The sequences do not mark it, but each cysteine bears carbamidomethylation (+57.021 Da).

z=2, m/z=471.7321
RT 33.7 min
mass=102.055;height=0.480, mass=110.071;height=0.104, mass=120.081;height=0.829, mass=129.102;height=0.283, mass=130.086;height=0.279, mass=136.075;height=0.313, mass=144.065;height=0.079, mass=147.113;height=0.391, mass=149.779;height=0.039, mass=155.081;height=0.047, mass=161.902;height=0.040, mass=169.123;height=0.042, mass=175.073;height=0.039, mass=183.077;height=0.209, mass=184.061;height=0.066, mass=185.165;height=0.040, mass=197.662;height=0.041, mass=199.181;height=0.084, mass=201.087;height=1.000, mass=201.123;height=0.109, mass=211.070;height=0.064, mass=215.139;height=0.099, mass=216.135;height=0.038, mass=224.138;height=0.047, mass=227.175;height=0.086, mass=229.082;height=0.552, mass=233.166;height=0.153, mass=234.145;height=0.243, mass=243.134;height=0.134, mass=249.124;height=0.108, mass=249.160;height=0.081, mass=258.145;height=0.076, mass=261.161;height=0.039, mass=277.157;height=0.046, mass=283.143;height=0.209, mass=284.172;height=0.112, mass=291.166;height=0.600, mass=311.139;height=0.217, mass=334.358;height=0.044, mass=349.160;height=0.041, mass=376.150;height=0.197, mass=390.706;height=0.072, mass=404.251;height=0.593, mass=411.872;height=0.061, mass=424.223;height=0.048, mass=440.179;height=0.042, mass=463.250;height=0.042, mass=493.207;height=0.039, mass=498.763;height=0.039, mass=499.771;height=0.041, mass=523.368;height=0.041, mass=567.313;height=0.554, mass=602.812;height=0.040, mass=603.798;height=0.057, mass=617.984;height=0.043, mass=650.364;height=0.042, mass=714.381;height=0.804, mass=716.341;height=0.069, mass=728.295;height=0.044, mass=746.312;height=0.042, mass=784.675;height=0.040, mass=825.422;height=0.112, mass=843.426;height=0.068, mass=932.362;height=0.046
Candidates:
- (+42.01)-GEFYIGSK (99%)
Mods: acetylation on the N-terminus
Elemental formula: C44H63N9O14
Calculated mass: 941.4494 Da
Taxon: Homo sapiens
Observed mass: 941.450 Da
Marked peaks:
147.113: y1
234.145: y2
291.166: y3
404.251: y4
567.313: y5
714.381: y6
843.426: y7
229.082: b2
376.150: b3
129.102: y1-18
130.086: y1-17
216.135: y2-18
211.070: b2-18
201.087: a2
249.160: YI-28 internal
258.145: IGS internal
277.157: YI internal
283.143: FY-28 internal
311.139: FY internal
424.223: FYI internal
440.179: EFY internal
102.055: imm E
120.081: imm F
136.075: imm Y

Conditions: Sample: Homo sapiens. Digestion enzyme: trypsin. The technique used to fragment the peptides was HCD.